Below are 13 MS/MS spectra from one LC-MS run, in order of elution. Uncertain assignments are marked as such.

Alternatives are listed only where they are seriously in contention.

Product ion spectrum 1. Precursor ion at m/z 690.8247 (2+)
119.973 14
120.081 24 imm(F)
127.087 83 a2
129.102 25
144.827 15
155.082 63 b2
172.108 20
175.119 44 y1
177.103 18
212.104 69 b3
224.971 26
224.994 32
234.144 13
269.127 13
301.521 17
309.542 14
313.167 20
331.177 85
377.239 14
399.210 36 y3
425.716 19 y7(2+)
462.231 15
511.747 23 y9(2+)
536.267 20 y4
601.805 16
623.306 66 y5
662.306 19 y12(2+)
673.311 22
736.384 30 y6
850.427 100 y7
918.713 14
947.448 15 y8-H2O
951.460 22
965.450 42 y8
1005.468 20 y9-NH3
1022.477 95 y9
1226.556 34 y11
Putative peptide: GPGFGN[Deamidated]NISHSHR
Assignment confidence: firm
Explained intensity: 66% | Backbone bonds with an ion: 11 of 12 | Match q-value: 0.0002 | Residues the ladder does not order: S11-H12

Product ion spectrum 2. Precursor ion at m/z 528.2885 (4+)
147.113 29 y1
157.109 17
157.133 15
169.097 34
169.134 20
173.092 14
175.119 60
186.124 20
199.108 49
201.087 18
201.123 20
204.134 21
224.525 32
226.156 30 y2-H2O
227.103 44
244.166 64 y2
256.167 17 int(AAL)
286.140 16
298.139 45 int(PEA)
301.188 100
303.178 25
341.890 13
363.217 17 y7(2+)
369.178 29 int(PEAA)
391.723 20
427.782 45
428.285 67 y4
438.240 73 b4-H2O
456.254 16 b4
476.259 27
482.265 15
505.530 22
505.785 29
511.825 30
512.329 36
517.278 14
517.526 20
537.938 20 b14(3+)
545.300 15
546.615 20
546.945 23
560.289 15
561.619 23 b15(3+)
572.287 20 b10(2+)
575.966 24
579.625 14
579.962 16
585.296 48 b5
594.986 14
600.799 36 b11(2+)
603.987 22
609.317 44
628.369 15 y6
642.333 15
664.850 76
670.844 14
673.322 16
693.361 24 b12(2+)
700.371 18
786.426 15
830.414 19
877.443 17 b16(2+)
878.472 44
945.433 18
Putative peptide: RVAEETTRAEGK[Carbamidomethyl]PEAALPK
Assignment confidence: tentative
Other possibilities: RVAEETTRAEGKPE[Carbamidomethyl]AALPK, speculative
Positional isomers that this scan does not fully resolve.

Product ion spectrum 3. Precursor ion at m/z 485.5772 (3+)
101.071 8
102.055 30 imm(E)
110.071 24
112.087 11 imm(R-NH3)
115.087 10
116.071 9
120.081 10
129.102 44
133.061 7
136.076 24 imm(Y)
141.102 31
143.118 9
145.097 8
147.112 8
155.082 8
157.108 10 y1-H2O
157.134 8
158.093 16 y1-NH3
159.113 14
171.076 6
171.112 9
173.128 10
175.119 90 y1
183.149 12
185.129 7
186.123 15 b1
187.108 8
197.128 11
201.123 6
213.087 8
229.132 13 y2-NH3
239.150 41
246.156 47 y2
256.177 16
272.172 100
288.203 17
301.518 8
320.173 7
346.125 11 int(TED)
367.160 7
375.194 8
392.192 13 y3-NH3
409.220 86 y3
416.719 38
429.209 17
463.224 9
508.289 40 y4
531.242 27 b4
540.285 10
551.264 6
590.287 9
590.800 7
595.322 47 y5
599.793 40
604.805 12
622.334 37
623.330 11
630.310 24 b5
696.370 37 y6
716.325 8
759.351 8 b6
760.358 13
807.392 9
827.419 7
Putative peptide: [Carbamidomethyl]-KTEDVETSVYAR
Assignment confidence: tentative
Other possibilities: K[Carbamidomethyl]TEDVETSVYAR, speculative; KTE[Carbamidomethyl]DVETSVYAR, speculative; KTED[Carbamidomethyl]VETSVYAR, speculative
Positional isomers that this scan does not fully resolve.

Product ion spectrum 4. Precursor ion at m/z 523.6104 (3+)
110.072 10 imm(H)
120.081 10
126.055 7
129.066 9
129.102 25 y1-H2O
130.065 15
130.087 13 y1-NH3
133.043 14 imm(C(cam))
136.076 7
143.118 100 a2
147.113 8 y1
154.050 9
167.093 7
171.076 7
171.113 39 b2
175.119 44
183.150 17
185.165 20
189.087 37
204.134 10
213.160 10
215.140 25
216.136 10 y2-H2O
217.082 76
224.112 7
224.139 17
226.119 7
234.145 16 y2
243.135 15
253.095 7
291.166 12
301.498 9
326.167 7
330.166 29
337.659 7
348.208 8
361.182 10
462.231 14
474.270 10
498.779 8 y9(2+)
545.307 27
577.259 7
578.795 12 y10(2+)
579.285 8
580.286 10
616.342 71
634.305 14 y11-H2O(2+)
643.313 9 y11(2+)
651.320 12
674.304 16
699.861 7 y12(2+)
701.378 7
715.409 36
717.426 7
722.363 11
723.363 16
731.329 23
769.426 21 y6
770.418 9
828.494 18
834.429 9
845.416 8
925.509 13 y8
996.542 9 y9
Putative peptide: AVLEC[Carbamidomethyl]AGVH[Carbamidomethyl]DILSK
Assignment confidence: tentative
Other possibilities: AVLEC[Carbamidomethyl]AGVHD[Carbamidomethyl]ILSK, speculative
Positional isomers that this scan does not fully resolve.

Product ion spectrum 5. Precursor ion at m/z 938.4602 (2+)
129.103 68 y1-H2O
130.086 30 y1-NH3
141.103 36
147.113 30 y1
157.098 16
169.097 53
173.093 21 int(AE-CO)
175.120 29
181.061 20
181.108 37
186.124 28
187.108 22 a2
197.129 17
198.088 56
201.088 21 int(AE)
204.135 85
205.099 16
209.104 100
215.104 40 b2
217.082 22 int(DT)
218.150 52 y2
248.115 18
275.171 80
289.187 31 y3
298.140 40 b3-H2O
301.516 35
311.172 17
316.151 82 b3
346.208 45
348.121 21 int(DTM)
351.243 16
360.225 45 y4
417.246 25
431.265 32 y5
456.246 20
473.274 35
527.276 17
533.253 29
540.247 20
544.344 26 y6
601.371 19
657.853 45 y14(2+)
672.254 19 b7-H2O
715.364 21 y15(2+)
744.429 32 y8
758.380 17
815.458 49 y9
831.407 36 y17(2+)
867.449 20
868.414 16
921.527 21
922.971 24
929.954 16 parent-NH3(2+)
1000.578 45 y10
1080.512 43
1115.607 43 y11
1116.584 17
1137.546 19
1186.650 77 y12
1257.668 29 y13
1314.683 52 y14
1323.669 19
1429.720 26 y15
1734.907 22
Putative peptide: VDTMDGAADK[Carbamidomethyl]AAELAAAAK
Assignment confidence: good
Explained intensity: 50% | Backbone bonds with an ion: 16 of 18 | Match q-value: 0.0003 | Residues the ladder does not order: V1-D2, A12-E13

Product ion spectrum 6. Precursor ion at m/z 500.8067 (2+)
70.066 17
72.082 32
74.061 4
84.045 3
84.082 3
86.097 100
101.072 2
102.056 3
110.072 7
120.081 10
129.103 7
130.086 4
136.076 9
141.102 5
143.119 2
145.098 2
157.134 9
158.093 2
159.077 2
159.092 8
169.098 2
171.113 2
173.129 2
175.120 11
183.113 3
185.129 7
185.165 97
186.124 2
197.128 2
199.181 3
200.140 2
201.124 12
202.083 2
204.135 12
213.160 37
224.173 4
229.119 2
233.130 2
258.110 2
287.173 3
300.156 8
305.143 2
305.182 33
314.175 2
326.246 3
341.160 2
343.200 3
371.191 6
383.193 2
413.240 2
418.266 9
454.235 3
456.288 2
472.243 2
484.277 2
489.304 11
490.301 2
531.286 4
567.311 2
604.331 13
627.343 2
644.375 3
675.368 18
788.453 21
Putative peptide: no peptide assigned

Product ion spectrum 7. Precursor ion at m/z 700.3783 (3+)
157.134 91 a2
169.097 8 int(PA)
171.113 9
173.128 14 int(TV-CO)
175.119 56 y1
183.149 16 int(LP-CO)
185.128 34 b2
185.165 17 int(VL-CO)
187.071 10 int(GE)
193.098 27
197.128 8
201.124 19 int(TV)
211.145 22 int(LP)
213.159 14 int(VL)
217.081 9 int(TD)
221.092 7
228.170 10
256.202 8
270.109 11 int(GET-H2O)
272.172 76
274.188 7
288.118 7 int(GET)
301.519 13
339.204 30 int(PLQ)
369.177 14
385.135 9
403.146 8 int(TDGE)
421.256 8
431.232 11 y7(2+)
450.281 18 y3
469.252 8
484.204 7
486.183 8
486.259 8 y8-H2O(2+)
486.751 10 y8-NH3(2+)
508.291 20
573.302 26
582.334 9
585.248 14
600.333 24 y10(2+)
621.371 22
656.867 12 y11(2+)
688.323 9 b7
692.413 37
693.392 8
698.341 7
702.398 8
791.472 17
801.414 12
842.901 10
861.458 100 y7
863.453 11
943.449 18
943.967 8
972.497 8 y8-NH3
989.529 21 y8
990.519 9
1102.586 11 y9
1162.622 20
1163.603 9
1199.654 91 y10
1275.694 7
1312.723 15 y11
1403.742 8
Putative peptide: AITDGETVLPLQPAQDFKR
Assignment confidence: firm
Explained intensity: 58% | Backbone bonds with an ion: 9 of 18 | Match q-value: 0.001 | Residues the ladder does not order: A1-I2, T3-T7, P13-D16, F17-K18

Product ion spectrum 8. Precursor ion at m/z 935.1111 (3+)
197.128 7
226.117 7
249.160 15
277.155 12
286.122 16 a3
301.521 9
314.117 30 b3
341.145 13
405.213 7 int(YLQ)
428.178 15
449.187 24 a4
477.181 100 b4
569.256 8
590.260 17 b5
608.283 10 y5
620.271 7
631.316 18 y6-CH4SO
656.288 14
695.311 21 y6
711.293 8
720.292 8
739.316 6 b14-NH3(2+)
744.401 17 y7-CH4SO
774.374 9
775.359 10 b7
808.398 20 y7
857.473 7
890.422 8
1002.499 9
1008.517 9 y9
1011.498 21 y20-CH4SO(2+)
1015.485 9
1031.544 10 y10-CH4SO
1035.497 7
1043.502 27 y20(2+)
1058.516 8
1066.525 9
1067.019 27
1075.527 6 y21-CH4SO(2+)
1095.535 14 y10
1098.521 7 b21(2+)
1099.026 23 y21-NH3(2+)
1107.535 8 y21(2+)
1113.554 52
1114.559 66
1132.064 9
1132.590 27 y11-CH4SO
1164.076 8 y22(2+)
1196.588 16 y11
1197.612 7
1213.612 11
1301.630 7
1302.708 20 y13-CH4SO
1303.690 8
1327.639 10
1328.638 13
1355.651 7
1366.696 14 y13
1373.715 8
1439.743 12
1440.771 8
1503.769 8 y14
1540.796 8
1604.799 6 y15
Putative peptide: C[Pyro-carbamidomethyl]GIYLQGGTEHTHGITSSLLSNTAM[Oxidation]R
Assignment confidence: fair

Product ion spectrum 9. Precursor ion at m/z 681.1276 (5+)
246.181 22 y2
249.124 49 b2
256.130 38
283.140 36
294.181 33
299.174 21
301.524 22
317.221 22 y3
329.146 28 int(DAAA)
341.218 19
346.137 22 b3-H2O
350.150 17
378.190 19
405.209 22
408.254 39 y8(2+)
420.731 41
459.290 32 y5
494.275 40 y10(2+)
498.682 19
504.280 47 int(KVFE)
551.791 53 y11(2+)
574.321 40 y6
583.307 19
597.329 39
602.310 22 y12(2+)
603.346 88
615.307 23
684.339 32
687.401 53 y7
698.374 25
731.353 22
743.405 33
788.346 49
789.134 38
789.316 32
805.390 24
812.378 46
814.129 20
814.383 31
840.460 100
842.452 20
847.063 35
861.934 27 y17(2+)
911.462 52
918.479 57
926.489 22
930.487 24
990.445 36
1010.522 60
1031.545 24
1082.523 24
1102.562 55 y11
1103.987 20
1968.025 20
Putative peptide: FTDTGNKVFEC[Carbamidomethyl]ELHDGLSFTN[Deamidated]GDKLDAAAVK picked at isotope +1
Assignment confidence: good
Explained intensity: 30% | Backbone bonds with an ion: 11 of 30 | Residues the ladder does not order: F1-T2, D3-H14, D15-F19, G22-D23, V30-K31

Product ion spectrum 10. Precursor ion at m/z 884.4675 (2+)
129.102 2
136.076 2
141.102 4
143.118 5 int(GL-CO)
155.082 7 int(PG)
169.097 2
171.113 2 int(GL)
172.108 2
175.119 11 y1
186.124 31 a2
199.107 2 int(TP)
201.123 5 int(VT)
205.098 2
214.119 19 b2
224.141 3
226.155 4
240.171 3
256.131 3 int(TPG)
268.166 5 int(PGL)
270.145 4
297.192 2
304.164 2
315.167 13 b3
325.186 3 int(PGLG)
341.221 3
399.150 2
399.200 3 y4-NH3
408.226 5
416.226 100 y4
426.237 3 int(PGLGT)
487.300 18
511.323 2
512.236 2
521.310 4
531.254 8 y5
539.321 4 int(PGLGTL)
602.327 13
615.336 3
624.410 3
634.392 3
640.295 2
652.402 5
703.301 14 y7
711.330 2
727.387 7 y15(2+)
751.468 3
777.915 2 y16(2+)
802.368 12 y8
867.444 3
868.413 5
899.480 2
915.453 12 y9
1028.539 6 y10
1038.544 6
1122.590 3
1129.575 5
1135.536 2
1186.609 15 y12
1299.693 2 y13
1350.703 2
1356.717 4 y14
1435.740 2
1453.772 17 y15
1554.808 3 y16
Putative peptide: [Carbamidomethyl]-GVTPGLGTLLVGDDPGSR
Assignment confidence: fair

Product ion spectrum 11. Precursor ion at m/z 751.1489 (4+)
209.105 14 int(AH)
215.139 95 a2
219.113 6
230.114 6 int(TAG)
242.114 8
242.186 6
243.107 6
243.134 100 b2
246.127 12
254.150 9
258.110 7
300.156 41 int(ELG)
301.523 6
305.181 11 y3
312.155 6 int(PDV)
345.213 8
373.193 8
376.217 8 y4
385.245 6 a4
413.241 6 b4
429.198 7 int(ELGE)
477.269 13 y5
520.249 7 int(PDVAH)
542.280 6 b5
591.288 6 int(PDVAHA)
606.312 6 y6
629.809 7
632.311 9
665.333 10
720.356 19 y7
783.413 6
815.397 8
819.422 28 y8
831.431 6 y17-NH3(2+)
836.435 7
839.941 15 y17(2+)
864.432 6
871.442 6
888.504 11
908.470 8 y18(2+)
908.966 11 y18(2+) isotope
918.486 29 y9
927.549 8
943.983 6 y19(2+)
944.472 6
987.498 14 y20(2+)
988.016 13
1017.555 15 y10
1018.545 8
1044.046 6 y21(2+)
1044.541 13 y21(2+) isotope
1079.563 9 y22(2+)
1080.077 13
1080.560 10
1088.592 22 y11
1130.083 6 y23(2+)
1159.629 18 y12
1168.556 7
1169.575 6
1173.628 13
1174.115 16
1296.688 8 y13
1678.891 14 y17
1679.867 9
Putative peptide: IELGEISTALSAHPDVAHAAVVVNETAGTK picked at isotope +1
Assignment confidence: firm
Explained intensity: 70% | Backbone bonds with an ion: 21 of 29 | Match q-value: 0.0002 | Residues the ladder does not order: I1-E2, L3-G4, I6-S7, P14-A17, G28-K30

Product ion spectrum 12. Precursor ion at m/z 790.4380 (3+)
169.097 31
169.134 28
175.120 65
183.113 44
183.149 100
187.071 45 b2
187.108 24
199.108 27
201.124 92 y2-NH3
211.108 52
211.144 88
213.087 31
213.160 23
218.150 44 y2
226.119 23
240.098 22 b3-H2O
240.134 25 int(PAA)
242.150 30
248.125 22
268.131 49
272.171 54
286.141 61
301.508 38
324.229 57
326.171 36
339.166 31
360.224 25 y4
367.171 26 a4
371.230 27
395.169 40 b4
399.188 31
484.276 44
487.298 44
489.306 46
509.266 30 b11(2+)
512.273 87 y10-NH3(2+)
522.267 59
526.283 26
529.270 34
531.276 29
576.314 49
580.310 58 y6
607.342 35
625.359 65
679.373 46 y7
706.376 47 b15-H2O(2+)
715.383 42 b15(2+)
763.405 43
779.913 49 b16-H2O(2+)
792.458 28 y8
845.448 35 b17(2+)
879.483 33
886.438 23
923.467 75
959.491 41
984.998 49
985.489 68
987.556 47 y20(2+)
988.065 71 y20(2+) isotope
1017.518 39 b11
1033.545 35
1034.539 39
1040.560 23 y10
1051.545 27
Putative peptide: DAAHGVARPAAPLTTFLVGYAAAK picked at isotope +1
Assignment confidence: good
Explained intensity: 33% | Backbone bonds with an ion: 10 of 23 | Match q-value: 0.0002 | Residues the ladder does not order: D1-A2, A3-H4, G5-A11, P12-T14, G19-Y20, A23-K24

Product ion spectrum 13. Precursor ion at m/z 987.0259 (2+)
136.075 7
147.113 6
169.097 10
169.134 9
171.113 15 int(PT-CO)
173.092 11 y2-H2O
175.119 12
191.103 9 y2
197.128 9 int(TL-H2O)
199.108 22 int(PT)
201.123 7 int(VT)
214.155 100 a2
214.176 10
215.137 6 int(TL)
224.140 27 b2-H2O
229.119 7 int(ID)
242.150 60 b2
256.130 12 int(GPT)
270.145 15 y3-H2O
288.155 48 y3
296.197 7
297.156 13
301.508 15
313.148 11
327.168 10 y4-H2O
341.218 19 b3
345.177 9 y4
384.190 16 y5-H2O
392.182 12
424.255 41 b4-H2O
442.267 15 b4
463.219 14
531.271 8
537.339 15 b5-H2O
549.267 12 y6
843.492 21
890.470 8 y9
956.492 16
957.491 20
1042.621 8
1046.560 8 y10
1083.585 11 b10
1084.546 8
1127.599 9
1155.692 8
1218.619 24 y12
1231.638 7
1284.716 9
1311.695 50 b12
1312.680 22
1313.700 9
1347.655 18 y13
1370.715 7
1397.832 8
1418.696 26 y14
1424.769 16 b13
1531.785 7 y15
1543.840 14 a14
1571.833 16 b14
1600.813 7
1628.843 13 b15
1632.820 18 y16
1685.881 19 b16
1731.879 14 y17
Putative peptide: [Carbamidomethyl]-AIVTLAEGDRIDIFGGPTA
Assignment confidence: fair

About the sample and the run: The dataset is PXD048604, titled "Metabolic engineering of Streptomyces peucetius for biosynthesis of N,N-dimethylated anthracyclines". organism=Streptomyces peucetius subsp. caesius. Digested with trypsin. Fragmentation: HCD; instrument: Q Exactive HF.